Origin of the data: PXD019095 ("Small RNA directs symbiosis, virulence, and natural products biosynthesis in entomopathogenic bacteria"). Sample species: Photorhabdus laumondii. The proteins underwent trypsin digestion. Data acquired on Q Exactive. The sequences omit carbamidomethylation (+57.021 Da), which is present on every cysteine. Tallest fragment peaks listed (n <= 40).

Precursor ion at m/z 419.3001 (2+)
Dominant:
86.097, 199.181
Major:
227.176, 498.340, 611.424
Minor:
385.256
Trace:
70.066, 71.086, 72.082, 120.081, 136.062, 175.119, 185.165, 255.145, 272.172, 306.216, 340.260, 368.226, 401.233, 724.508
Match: LLLLIPR (prob. 99%)
Modifications: none
Chemical formula: C41H76N10O8
Calculated mass: 836.5848 Da
Precursor mass error: +1.1 ppm
Backbone bonds with an ion: 6 of 6
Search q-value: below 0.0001
Protein match: Protoheme IX biogenesis protein HemY (hemY, A0A6L9JJ19)
Organism: Photorhabdus laumondii
Observed mass: 836.586 Da
Stretches of unproven order: none
Peaks accounted for:
175.12,y1
272.17,y2
385.26,y3
498.34,y4
611.42,y5
306.22,y5++
724.51,y6
227.18,b2
340.26,b3
255.15,y2-NH3
368.23,y3-NH3
199.18,a2
70.07,imm P
86.10,imm L/I